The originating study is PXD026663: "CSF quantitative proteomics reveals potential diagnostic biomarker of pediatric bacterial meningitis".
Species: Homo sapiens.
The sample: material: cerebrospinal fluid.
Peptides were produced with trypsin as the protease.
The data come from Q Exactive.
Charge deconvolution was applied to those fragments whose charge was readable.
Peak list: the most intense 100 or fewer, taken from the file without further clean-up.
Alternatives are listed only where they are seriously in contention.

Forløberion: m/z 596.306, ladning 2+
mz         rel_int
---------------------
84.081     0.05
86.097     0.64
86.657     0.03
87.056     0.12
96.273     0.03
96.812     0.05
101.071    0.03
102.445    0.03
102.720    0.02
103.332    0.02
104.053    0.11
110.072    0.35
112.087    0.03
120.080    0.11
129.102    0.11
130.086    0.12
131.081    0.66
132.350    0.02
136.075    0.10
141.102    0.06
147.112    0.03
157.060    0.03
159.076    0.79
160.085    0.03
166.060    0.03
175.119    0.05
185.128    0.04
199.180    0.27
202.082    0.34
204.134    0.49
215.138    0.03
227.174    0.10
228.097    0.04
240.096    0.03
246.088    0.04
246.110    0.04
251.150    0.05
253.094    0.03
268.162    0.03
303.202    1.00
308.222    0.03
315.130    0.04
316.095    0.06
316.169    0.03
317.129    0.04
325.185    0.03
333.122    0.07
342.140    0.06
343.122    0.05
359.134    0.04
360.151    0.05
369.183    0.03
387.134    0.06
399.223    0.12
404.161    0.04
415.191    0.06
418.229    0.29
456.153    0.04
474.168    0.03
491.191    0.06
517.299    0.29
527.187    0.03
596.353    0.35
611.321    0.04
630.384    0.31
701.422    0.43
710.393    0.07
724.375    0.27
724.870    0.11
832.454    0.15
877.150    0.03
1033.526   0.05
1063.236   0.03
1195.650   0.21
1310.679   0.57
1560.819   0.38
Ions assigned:
204.134 y1 +K(+57.02)
303.202 y2 +V
418.229 y3 +D
517.299 y4 +V
630.384 y5 +I
701.422 y6 +A
832.454 y7 +M
1033.526 y9 +SN
159.076 b2 +SA
246.110 b3 +S
360.151 b4 +N
491.191 b5 +M
228.097 b3-H2O
342.140 b4-H2O
343.122 b4-NH3
474.168 b5-NH3
131.081 a2
185.128 internal AI
202.082 internal SN
246.088 internal NM
316.169 internal MAI
317.129 internal NMA
333.122 internal SNM
399.223 internal AIVD
404.161 internal ASNM
86.097 imm L/I
87.056 imm N
104.053 imm M
Call: SASNMAIVDVK(+57.02)
Certainty: very weak
Close rivals: SASNMAIVD(+57.02)VK - very weak
These differ only in where the modification sits.
Measured neutral mass: 1190.597 Da